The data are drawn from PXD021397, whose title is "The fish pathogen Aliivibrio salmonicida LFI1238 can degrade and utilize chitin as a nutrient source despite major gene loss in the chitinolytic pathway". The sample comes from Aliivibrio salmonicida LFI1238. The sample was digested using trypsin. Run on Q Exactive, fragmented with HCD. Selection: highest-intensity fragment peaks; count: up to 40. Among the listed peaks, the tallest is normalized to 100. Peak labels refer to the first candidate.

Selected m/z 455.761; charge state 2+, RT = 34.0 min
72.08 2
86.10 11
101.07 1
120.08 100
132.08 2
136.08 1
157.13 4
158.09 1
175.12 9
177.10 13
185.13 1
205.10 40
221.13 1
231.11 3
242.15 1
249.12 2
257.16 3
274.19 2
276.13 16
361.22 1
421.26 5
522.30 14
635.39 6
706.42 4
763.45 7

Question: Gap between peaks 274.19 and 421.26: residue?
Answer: It works out to 147.07, which fits phenylalanine (F) (residue mass 147.07).

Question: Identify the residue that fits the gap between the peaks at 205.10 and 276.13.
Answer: The residue mass of alanine (A) is 71.04, which matches the gap of 71.03.

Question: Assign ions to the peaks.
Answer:
  72.08 imm. V
  86.10 imm. L/I
  120.08 imm. F
  157.13 internal AL-CO
  158.09 y1-NH3
  175.12 y1
  177.10 a2
  185.13 internal AL
  205.10 b2
  221.13 internal TF-CO
  231.11 internal TF-H2O
  242.15 internal GAL
  249.12 internal TF
  257.16 y2-NH3
  274.19 y2
  276.13 b3
  421.26 y3
  522.30 y4
  635.39 y5
  706.42 y6
  763.45 y7

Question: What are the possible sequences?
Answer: FGALTFVR, confident

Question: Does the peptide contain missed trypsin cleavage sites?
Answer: No site was missed.

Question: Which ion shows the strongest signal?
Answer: The m/z 120.08 peak is imm. F, meaning the immonium ion of phenylalanine.